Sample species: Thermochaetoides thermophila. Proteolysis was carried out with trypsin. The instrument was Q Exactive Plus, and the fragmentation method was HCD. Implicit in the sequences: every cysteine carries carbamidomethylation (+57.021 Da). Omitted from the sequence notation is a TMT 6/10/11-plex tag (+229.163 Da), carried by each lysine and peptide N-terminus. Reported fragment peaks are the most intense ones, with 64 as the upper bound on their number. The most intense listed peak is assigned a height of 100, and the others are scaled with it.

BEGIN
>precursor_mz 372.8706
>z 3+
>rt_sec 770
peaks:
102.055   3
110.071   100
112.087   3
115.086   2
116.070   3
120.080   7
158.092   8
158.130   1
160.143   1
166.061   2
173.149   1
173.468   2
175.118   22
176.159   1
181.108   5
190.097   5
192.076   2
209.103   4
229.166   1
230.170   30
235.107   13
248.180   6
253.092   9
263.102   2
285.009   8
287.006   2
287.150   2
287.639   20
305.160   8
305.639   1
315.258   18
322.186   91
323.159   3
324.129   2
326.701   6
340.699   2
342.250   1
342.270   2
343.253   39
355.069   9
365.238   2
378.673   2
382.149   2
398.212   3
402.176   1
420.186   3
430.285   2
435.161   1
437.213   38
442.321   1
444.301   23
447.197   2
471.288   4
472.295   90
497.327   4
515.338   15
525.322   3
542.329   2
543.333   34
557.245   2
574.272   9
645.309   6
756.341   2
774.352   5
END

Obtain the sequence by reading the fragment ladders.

The precursor at m/z 372.8706 with charge 3+ has a neutral mass of 1115.590 Da.

The y ladder begins at 19.018 (water plus a proton) and is read from the C-terminus:
y1 175.118: +156.100 = R
y2 322.186: +147.068 = F
y3 437.213: +115.027 = D
y4 574.272: +137.059 = H
y5 645.309: +71.037 = A
y6 774.352: +129.043 = E
From the last y ion up to MH+: 342.25 = L/I with the terminal +229.16

b ladder, starting at 1.007 for a proton, read from the N-terminus:
b1 343.253: +342.246 = L/I with the terminal +229.16
b2 472.295: +129.042 = E
b3 543.333: +71.038 = A

Matched peptide: LEAHDFR. Calculated mass: 1115.593 Da. These steps cannot tell L from I.

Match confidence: near certain
Peak labels: immonium E (102.055); immonium H (110.071); immonium R-NH3 (112.087); immonium F (120.080); y1-NH3 (158.092); y1 (175.118); internal AH-CO (181.108); internal AH (209.103); intact tag (230.170); internal DF-CO (235.107); internal HD (253.092); internal DF (263.102); y4++ (287.639); y2-NH3 (305.160); a1 (315.258); y2 (322.186); y5++ (323.159); internal AHD (324.129); b4++ (340.699); b1 (343.253); y6-H2O++ (378.673); b5++ (398.212); y3-NH3 (420.186); y3 (437.213); a2 (444.301); b2 (472.295); a3 (515.338); b3-H2O (525.322); b3 (543.333); y4-NH3 (557.245); y4 (574.272); y5 (645.309); y6-H2O (756.341); y6 (774.352)